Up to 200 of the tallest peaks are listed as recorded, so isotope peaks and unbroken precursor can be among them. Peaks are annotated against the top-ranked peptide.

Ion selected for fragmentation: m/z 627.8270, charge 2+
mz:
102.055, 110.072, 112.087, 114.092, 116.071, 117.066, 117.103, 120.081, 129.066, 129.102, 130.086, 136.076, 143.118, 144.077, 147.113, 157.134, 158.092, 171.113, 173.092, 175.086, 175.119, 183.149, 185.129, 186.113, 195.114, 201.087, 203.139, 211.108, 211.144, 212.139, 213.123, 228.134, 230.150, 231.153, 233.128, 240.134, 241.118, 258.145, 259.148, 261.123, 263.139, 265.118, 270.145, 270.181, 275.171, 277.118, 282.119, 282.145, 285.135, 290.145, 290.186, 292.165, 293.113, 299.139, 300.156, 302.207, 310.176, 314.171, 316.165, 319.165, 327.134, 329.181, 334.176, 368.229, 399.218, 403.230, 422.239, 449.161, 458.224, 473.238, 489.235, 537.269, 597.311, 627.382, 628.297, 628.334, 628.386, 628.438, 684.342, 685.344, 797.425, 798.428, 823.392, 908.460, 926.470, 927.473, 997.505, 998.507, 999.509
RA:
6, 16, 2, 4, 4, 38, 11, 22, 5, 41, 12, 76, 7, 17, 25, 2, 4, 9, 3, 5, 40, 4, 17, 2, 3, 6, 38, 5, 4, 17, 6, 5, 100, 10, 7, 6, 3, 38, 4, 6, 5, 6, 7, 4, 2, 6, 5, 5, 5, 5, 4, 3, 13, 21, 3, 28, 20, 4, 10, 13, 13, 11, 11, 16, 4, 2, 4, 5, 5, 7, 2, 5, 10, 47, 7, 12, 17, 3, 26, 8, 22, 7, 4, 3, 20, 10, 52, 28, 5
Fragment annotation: y1 (175.119) | y2 (290.145) | y3 (403.230) | y5 (597.311) | y6 (684.342) | y7 (797.425) | y7 2+ (399.218) | y8 (926.470) | y9 (997.505) | b2 (258.145) | b3 (329.181) | b4 (458.224) | y1-NH3 (158.092) | y8-H2O (908.460) | b2-H2O (240.134) | a1 (117.066) | a2 (230.150) | int(SGH) (282.119) | int(LAE) (314.171) | Imm-E (102.055) | Imm-H (110.072) | Imm-R-NH3 (112.087) | a2 iso1 (231.153) | b2 iso1 (259.148) | y6 iso1 (685.344) | y7 iso1 (798.428) | y8 iso1 (927.473) | y9 iso1 (998.507) | y9 iso2 (999.509)
Likeliest peptide: (+57.02)-SLAELSGHLDR - tentative
Measured neutral mass: 1253.639 Da

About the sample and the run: The sample material stems from Equus caballus. Experimental condition: material: synovial fluid; extract: ProteoMiner depleted. Digestion enzyme: trypsin. Spectra from Q Exactive.